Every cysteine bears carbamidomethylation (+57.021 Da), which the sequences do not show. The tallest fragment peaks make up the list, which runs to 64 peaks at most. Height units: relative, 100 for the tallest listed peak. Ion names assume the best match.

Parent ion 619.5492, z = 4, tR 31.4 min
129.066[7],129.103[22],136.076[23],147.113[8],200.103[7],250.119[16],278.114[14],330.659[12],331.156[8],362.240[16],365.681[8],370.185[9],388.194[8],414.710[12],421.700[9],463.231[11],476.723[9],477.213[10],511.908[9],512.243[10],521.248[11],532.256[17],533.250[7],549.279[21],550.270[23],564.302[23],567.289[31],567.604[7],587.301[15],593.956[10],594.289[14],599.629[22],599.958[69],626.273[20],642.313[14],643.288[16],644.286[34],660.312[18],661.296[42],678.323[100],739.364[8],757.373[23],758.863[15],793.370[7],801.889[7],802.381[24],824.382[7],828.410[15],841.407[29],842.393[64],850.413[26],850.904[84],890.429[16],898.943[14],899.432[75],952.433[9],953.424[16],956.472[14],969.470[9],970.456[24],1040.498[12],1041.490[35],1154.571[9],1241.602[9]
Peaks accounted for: y1 (147.113) | y3 (362.240) | y5 (564.302) | y7 (842.393) | y7^2+ (421.700) | y8 (970.456) | y9 (1041.490) | y9^2+ (521.248) | y10 (1154.571) | y11 (1241.602) | y14^2+ (758.863) | y15^2+ (802.381) | y16^2+ (850.904) | y16^3+ (567.604) | y17^2+ (899.432) | y17^3+ (599.958) | b4 (463.231) | b5 (550.270) | b6 (678.323) | b7^2+ (388.194) | b13^2+ (661.296) | b17^2+ (898.943) | y1-H2O (129.103) | y7-H2O (824.382) | y8-H2O (952.433) | y8-NH3 (953.424) | y8-H2O^2+ (476.723) | y8-NH3^2+ (477.213) | y9-H2O^2+ (512.243) | y15-H2O^2+ (793.370) | b5-H2O (532.256) | b6-H2O (660.312) | b6-H2O^2+ (330.659) | b6-NH3^2+ (331.156) | b7-H2O (757.373) | b17-NH3^2+ (890.429) | AQ internal (200.103) | NY-CO internal (250.119) | NY internal (278.114) | imm Y (136.076)
Likeliest peptide: KNYGSQPPSSSTSLAQYDSN[+0.9840]SKK (confidence 0.99)
Mods: deamidation on N20; Chemical formula: C104H163N29O41; Calculated mass: 2474.1561 Da; Mass error: +4.7 ppm; From protein: Cytoplasmic tyrosine-protein kinase BMX (BMX, P51813); Residues: 200-222; Organism: Homo sapiens; Measured neutral mass: 2474.168 Da; Residues the ladder does not order: K1-G4, S10-T12, S19-N20, S21-K22

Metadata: The specimen is from Homo sapiens. The digest was prepared with trypsin. Fragmentation method: HCD.